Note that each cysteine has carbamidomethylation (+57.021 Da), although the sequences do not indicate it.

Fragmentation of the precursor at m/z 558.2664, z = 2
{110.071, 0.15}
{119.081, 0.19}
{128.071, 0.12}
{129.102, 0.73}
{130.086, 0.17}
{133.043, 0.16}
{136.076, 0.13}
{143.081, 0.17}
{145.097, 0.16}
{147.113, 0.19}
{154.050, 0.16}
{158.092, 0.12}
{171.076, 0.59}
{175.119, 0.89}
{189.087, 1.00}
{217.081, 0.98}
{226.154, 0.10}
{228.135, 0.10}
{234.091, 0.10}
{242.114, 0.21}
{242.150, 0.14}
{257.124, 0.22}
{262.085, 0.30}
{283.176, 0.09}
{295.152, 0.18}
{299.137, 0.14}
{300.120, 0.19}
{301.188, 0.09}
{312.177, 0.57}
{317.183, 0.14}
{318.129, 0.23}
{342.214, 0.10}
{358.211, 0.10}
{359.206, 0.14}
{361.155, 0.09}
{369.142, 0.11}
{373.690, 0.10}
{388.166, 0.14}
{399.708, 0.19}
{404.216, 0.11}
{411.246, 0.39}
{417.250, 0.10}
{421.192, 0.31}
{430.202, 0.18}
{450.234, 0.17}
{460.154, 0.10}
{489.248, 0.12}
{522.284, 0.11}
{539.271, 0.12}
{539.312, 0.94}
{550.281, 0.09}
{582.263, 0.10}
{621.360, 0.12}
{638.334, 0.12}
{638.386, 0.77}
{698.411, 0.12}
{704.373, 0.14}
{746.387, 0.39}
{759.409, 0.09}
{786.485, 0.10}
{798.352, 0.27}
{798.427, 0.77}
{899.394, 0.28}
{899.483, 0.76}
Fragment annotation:
ion	m/z
a2	189.087
b2	217.081
y1	175.119
y2	312.177
y3	411.246
internal-TC	262.085
b3	318.129
b3-H2O	300.120
y6(2+)	399.708
y2-NH3	295.152
y7(2+)	450.234
immonium C(cam)	133.043
immonium H	110.071
internal-CVQ	388.166
y1-NH3	158.092
internal-VQ	228.135
b4-H2O	460.154
internal-TC-CO	234.091
internal-TCV	361.155
Suggested sequence: SETCVQVHR
Confidence: high, 99%
Modifications: only the fixed ones
Observed mass: 1114.518 Da

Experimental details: Organism(s): Homo sapiens. The sample: clinical group: histologically normal; time: adult; material: pancreas; extract: SDS-PAGE gel protein fractionation; method: gel fractionation, LTQ Orbitrap Elite; fraction: 08. The peptide ions were fragmented by HCD.